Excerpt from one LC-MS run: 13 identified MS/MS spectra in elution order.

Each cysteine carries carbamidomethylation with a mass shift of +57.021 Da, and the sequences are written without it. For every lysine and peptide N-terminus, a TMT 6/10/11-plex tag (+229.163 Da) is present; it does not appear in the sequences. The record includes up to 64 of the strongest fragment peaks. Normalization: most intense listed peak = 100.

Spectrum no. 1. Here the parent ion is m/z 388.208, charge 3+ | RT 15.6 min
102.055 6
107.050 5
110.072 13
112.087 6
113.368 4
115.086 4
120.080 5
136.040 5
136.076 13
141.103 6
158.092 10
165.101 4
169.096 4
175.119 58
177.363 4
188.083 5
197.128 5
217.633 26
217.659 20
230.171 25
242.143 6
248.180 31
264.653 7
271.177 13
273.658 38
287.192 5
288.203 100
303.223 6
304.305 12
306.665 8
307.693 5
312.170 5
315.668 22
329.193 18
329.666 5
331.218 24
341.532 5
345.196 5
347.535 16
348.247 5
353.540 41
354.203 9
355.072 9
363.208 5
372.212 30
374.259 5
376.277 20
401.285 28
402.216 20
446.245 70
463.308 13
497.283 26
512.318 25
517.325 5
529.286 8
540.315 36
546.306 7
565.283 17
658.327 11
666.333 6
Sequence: GDYTPAPGR
Certainty: 95%
Modified residues: only the fixed ones
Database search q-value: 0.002
What each peak is: {"175.119": "y1", "329.193": "y3", "165.101": "y3++", "497.283": "y5", "287.192": "b1", "402.216": "b2", "565.283": "b3", "666.333": "b4", "158.092": "y1-NH3", "312.170": "y3-NH3", "112.087": "immonium R-NH3", "136.076": "immonium Y", "230.171": "whole tag"}

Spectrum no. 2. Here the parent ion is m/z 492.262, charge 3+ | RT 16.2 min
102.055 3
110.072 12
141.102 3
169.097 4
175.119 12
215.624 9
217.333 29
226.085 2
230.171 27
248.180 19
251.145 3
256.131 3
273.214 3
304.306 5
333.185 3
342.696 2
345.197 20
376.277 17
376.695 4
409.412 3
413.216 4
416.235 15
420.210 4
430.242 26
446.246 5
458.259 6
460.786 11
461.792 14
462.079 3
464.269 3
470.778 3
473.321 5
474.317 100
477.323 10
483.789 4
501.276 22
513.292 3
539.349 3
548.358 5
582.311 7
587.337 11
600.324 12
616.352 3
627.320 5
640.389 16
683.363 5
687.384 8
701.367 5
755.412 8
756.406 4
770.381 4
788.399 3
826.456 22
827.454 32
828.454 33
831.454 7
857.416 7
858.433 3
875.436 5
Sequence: DAPSTSSVAPASR
Certainty: 99%
Modified residues: only the fixed ones
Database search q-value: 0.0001
Organism: Rattus norvegicus
What each peak is: {"175.119": "y1", "333.185": "y3", "430.242": "y4", "215.624": "y4++", "501.276": "y5", "251.145": "y5++", "687.384": "y7", "345.197": "b1", "416.235": "b2", "513.292": "b3", "600.324": "b4", "701.367": "b5", "788.399": "b6", "875.436": "b7", "413.216": "y4-NH3", "756.406": "y8-H2O", "858.433": "y9-NH3", "582.311": "b4-H2O", "683.363": "b5-H2O", "770.381": "b6-H2O", "857.416": "b7-H2O", "256.131": "int. APS", "230.171": "whole tag"}

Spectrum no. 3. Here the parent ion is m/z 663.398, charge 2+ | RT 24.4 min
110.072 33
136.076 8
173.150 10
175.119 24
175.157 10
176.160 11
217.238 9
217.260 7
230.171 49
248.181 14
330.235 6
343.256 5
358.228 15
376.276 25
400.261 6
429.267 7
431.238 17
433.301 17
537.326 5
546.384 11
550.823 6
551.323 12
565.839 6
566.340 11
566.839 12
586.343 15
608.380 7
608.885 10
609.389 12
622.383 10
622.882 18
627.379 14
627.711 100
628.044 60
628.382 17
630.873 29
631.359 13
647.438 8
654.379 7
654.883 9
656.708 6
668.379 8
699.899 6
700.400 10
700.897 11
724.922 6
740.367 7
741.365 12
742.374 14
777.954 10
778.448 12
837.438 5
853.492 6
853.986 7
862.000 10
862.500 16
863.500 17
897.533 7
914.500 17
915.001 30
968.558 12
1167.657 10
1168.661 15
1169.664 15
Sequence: QASYGTIK
Certainty: 90%
Modified residues: only the fixed ones
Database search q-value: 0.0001
What each peak is: {"376.276": "y1", "647.438": "y4", "897.533": "y6", "968.558": "y7", "358.228": "b1", "429.267": "b2", "837.438": "b6", "330.235": "a1", "654.379": "p-H2O++", "654.883": "p-NH3++", "136.076": "immonium Y", "230.171": "whole tag"}

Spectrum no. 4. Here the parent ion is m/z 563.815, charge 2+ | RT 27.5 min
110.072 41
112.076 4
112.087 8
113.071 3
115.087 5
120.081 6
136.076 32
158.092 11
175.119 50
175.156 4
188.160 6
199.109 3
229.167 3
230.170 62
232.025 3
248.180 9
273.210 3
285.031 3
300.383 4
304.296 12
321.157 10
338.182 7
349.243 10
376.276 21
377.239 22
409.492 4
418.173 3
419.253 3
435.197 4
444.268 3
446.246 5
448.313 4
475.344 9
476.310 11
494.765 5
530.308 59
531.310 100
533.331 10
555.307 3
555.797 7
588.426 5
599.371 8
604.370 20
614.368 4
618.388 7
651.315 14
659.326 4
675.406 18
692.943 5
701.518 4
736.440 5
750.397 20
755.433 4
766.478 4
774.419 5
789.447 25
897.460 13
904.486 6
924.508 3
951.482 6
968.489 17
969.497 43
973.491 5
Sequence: FVGAANYR
Certainty: 99%
Modified residues: only the fixed ones
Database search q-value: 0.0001
What each peak is: {"175.119": "y1", "338.182": "y2", "651.315": "y6", "750.397": "y7", "377.239": "b1", "476.310": "b2", "533.331": "b3", "604.370": "b4", "675.406": "b5", "789.447": "b6", "158.092": "y1-NH3", "321.157": "y2-NH3", "435.197": "y3-NH3", "349.243": "a1", "448.313": "a2", "555.307": "p-NH3++", "112.087": "immonium R-NH3", "120.081": "immonium F", "136.076": "immonium Y", "230.170": "whole tag"}

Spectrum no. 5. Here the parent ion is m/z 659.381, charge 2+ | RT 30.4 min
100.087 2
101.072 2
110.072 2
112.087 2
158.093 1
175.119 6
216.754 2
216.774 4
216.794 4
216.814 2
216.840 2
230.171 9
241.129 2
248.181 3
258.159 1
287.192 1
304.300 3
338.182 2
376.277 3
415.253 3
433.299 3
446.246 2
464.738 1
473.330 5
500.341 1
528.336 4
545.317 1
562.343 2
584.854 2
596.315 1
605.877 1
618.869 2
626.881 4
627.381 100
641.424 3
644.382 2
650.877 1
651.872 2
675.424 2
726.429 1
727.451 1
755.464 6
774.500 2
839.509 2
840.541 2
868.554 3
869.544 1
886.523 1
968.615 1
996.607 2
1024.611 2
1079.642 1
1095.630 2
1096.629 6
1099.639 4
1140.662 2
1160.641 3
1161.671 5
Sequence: GQILNIQM(+15.99)R
Certainty: 90%
Modified residues: oxidation on M8
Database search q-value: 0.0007
What each peak is: {"175.119": "y1", "287.192": "b1", "415.253": "b2", "528.336": "b3", "641.424": "b4", "755.464": "b5", "868.554": "b6", "996.607": "b7", "158.093": "y1-NH3", "258.159": "y2-CH4SO", "726.429": "y6-CH4SO", "839.509": "y7-CH4SO", "1079.642": "b8-CH4SO", "500.341": "a3", "968.615": "a7", "627.381": "p-CH4SO++", "650.877": "p-NH3++", "101.072": "immonium Q", "112.087": "immonium R-NH3", "230.171": "whole tag"}

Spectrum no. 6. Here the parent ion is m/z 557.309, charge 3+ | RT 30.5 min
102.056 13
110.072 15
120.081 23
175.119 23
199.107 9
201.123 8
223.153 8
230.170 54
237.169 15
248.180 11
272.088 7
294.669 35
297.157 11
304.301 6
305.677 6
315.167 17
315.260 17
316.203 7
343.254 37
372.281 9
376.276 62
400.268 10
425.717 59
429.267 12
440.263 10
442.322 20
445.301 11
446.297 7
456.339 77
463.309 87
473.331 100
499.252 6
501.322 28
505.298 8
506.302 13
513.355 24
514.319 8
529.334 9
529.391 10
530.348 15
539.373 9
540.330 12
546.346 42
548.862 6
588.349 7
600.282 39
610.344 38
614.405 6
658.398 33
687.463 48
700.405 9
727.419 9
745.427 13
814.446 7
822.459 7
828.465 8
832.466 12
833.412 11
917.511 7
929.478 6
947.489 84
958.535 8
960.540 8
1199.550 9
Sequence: LVSESSDIM(+15.99)SK
Certainty: 99%
Modified residues: oxidation on M9
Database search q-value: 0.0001
What each peak is: {"376.276": "y1", "463.309": "y2", "610.344": "y3", "305.677": "y3++", "343.254": "b1", "442.322": "b2", "658.398": "b4", "745.427": "b5", "832.466": "b6", "947.489": "b7", "445.301": "y2-H2O", "223.153": "y2-H2O++", "546.346": "y3-CH4SO", "727.419": "b5-H2O", "814.446": "b6-H2O", "929.478": "b7-H2O", "315.260": "a1", "102.056": "immonium E", "230.170": "whole tag"}

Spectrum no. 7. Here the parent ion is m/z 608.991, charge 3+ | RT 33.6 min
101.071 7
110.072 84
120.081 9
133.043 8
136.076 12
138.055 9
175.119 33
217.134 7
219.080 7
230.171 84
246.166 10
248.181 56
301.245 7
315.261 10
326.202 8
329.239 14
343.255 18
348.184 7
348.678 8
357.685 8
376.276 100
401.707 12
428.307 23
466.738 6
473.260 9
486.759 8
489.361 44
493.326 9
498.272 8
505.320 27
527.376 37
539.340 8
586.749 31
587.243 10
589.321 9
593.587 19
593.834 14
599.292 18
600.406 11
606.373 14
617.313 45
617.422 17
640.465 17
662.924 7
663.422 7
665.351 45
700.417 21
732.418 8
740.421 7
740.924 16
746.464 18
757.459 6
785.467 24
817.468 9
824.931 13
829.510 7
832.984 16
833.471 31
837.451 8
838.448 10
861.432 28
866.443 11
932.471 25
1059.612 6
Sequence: QDGSPFAM(+15.99)EQIK
Certainty: 99%
Modified residues: oxidation on M8
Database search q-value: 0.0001
Organism: Rattus norvegicus
What each peak is: {"376.276": "y1", "489.361": "y2", "617.422": "y3", "746.464": "y4", "473.260": "b2", "617.313": "b4", "861.432": "b6", "932.471": "b7", "599.292": "b4-H2O", "589.321": "a4", "101.071": "immonium Q", "120.081": "immonium F", "230.171": "whole tag"}

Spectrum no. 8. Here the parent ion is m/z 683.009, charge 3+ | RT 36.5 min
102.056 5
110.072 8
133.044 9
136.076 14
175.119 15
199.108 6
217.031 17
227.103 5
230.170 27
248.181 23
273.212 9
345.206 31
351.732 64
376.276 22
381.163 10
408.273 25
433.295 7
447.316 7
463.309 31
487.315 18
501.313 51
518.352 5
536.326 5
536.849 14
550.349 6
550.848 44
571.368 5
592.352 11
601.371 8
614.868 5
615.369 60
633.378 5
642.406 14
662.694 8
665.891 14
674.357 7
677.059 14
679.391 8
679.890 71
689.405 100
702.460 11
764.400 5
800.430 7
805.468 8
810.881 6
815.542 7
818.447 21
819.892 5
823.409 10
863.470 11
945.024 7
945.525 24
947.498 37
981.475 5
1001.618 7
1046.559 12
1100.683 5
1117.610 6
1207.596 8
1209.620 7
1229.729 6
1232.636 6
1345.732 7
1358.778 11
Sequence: VIEAYCTSASFQQGTR
Certainty: 90%
Modified residues: only the fixed ones
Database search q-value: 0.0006
Organism: Rattus norvegicus
What each peak is: {"175.119": "y1", "823.409": "y7", "981.475": "y9", "571.368": "b3", "642.406": "b4", "805.468": "b5", "947.498": "b6-H2O", "102.056": "immonium E", "133.044": "immonium C(cam)", "136.076": "immonium Y", "230.170": "whole tag"}
Probably mixed in: KDIWVEEPESK (3+), giving y1 376.276, y2 463.309, y3 592.352, y4 689.405, b2 702.460, b3 815.542, y5 818.447, b4 1001.618, y7 1046.559, b5 1100.683, b6 1229.729, y8 1232.636, y9 1345.732, b7 1358.778

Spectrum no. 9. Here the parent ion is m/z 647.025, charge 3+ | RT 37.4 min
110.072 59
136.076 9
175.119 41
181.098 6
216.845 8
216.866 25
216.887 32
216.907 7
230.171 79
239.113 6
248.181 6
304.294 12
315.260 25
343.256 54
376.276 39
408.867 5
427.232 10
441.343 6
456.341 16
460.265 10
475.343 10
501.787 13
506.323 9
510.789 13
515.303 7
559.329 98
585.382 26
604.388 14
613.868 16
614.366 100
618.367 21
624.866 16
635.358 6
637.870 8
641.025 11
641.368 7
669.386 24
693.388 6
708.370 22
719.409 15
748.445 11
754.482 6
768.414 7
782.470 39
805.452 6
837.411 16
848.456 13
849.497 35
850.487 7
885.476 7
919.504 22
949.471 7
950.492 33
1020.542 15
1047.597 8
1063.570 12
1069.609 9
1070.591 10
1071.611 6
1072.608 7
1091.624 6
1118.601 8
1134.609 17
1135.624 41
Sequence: IYYIHTAEDEVK
Certainty: 99%
Modified residues: only the fixed ones
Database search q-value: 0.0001
What each peak is: {"376.276": "y1", "475.343": "y2", "604.388": "y3", "719.409": "y4", "848.456": "y5", "919.504": "y6", "1020.542": "y7", "343.256": "b1", "506.323": "b2", "669.386": "b3", "782.470": "b4", "460.265": "b5++", "510.789": "b6++", "1091.624": "b7", "708.370": "y10-H2O++", "501.787": "b6-H2O++", "315.260": "a1", "641.025": "p-H2O+++", "110.072": "immonium H", "136.076": "immonium Y", "230.171": "whole tag"}
Probably mixed in: LLEYTPTAR (2+), giving y1 175.119, b2 456.341, b3 585.382, b4 748.445, y7 837.411, b5 849.497, y8 950.492, b7 1047.597

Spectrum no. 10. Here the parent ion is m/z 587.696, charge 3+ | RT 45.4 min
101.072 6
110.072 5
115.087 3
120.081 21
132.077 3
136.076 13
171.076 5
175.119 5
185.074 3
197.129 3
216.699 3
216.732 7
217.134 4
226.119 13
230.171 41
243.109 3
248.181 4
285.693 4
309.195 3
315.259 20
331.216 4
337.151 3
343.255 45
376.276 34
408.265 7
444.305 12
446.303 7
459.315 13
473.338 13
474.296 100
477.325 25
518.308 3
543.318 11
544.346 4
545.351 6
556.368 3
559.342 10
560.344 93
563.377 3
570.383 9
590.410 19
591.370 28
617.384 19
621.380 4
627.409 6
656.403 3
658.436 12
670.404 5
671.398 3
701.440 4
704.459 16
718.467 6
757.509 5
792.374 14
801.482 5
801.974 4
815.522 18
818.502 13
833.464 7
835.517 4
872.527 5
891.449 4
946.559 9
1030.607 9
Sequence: TIFINQPQLTK
Certainty: 99%
Modified residues: only the fixed ones
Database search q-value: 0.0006
What each peak is: {"376.276": "y1", "477.325": "y2", "590.410": "y3", "718.467": "y4", "815.522": "y5", "408.265": "y5++", "331.216": "b1", "444.305": "b2", "591.370": "b3", "704.459": "b4", "818.502": "b5", "946.559": "b6", "459.315": "y2-H2O", "701.440": "y4-NH3", "801.482": "b5-NH3", "563.377": "a3", "101.072": "immonium Q", "120.081": "immonium F", "230.171": "whole tag"}

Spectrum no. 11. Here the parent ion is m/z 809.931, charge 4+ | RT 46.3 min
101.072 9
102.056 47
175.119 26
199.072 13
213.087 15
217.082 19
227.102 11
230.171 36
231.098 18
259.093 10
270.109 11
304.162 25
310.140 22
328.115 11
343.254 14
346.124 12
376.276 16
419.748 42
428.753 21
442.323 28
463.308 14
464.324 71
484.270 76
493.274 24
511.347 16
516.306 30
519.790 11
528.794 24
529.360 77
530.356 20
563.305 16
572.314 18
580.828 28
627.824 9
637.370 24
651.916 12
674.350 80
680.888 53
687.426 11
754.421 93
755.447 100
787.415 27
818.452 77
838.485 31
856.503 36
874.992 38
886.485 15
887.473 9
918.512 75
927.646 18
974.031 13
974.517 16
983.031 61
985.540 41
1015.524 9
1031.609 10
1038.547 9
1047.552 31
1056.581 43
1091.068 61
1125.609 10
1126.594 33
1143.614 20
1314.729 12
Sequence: LVSPETEASEESLQFSLEKPTTAER
Certainty: 99%
Modified residues: only the fixed ones
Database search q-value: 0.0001
Organism: Rattus norvegicus
What each peak is: {"175.119": "y1", "304.162": "y2", "674.350": "y6", "1031.609": "y7", "516.306": "y7++", "580.828": "y8++", "637.370": "y9++", "680.888": "y10++", "754.421": "y11++", "818.452": "y12++", "874.992": "y13++", "918.512": "y14++", "983.031": "y15++", "1047.552": "y16++", "1091.068": "y17++", "1126.594": "y18++", "343.254": "b1", "442.323": "b2", "529.360": "b3", "755.447": "b5", "856.503": "b6", "985.540": "b7", "1056.581": "b8", "1143.614": "b9", "572.314": "y8-NH3++", "974.031": "y15-H2O++", "974.517": "y15-NH3++", "511.347": "b3-H2O", "838.485": "b6-H2O", "1125.609": "b9-H2O", "199.072": "int. SE-H2O", "213.087": "int. ET-H2O", "217.082": "int. SE", "227.102": "int. PE", "231.098": "int. ET", "259.093": "int. EE", "328.115": "int. SEE-H2O", "346.124": "int. SEE", "687.426": "int. SLEK", "101.072": "immonium Q", "102.056": "immonium E", "230.171": "whole tag"}

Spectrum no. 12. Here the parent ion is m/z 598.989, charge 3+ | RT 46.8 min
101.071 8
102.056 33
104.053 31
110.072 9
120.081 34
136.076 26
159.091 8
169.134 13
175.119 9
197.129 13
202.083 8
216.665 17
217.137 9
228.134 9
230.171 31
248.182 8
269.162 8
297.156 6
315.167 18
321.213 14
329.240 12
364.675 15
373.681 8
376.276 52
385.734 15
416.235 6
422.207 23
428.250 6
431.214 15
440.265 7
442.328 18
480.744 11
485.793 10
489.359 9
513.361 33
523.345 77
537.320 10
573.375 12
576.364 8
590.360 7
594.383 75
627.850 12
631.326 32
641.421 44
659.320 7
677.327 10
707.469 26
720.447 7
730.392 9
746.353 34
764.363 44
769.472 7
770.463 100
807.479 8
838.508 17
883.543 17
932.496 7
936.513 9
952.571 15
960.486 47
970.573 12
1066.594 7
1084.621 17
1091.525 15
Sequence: DATNVEESFTILAR
Certainty: 90%
Modified residues: only the fixed ones
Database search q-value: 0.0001
Organism: Rattus norvegicus
What each peak is: {"175.119": "y1", "573.375": "y5", "720.447": "y6", "807.479": "y7", "936.513": "y8", "416.235": "b2", "631.326": "b4", "730.392": "b5", "102.056": "immonium E", "120.081": "immonium F", "230.171": "whole tag"}

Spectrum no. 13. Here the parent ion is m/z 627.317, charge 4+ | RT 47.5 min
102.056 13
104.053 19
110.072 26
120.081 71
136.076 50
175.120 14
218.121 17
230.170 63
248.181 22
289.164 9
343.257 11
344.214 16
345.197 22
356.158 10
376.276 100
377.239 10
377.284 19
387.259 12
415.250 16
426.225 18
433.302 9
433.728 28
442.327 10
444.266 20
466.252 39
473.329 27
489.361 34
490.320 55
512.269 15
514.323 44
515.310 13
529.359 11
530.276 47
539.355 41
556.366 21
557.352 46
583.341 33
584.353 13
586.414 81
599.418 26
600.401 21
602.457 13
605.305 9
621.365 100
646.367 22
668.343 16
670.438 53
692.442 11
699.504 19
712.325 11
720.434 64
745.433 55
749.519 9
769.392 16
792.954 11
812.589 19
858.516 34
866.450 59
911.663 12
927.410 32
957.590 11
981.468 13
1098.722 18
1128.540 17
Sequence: FIMVPSGNM(+15.99)GVFDPTEIHNR
Certainty: 99%
Modified residues: oxidation on M9
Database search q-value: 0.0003
What each peak is: {"175.120": "y1", "289.164": "y2", "426.225": "y3", "668.343": "y5", "769.392": "y6", "866.450": "y7", "433.728": "y7++", "981.468": "y8", "1128.540": "y9", "377.239": "b1", "490.320": "b2", "621.365": "b3", "720.434": "b4", "605.305": "y10-H2O++", "692.442": "a4", "356.158": "int. PSGN", "102.056": "immonium E", "104.053": "immonium M", "110.072": "immonium H", "120.081": "immonium F", "230.170": "whole tag"}

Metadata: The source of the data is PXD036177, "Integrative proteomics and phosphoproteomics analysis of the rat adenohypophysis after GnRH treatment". The material is from Rattus norvegicus. Conditions of this sample: material: adenohypophysis; multiplexed conditions: negative control and GnRH (gonadorelin) treated. Proteins were cut into peptides with trypsin. MS instrument: Q Exactive HF | fragmentation: HCD.